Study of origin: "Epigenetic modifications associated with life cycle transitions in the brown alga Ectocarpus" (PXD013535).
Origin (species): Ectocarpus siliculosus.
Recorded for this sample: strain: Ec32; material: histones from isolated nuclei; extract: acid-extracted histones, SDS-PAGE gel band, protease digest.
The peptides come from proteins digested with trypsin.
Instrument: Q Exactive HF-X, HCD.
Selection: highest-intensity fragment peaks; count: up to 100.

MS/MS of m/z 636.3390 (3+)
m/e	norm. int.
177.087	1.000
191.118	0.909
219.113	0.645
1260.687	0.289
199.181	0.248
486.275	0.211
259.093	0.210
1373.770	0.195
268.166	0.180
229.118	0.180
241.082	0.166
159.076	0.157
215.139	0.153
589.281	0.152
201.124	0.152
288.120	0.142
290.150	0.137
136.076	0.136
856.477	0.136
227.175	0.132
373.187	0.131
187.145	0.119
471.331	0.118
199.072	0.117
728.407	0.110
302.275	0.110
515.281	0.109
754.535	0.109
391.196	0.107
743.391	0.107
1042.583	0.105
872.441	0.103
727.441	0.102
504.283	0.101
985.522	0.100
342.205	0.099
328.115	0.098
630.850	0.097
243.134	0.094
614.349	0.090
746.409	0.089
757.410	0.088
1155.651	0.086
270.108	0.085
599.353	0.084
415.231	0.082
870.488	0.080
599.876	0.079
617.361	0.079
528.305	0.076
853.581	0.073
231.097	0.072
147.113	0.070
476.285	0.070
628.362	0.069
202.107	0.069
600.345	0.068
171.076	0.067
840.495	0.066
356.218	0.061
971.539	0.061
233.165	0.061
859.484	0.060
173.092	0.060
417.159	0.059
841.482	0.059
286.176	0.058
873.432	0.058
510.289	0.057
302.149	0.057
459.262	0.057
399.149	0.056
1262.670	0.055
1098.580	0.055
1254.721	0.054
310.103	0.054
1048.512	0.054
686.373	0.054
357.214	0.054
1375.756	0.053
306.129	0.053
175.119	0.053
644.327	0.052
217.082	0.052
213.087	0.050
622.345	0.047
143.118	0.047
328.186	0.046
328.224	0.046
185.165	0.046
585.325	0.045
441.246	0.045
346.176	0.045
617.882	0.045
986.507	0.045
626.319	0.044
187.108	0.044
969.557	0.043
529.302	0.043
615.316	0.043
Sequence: AFATLLELGTKDLVEESA
Conf.: very strong, 99%
PTMs: none
Monoisotopic mass: 1905.9935 Da
Precursor error: +0.9 ppm
Explained intensity: 64%
Cleavages seen: 11 of 17
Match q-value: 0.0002
Organism: Ectocarpus siliculosus
Observed mass: 1905.995 Da
Annotation: 159.08 -> y2-H2O, 173.09 -> int AT, 177.09 -> y2, 187.15 -> int TL-CO, 191.12 -> a2, 199.07 -> int ES-H2O, 199.18 -> int LL-CO, 201.12 -> int DL-CO, 215.14 -> int TL, 217.08 -> int ES, 219.11 -> b2, 227.18 -> int LL, 229.12 -> int DL, 231.10 -> int EE-CO, 241.08 -> int EE-H2O, 243.13 -> int LE, 259.09 -> int EE, 268.17 -> int ATL-H2O, 286.18 -> int ATL, 288.12 -> y3-H2O, 290.15 -> b3, 306.13 -> y3, 328.19 -> int DLV, 328.22 -> int TLL, 342.21 -> int LVE, 356.22 -> int LLE, 357.21 -> int KDL, 373.19 -> b4-H2O, 391.20 -> b4, 417.16 -> y4-H2O, 476.29 -> a5, 486.28 -> b5-H2O, 504.28 -> b5, 599.35 -> b6-H2O, 617.36 -> b6, 630.85 -> b12++, 728.41 -> b7-H2O, 746.41 -> b7, 841.48 -> b8-H2O, 872.44 -> y8-H2O, 1048.51 -> y10, 1260.69 -> b12, 1373.77 -> b13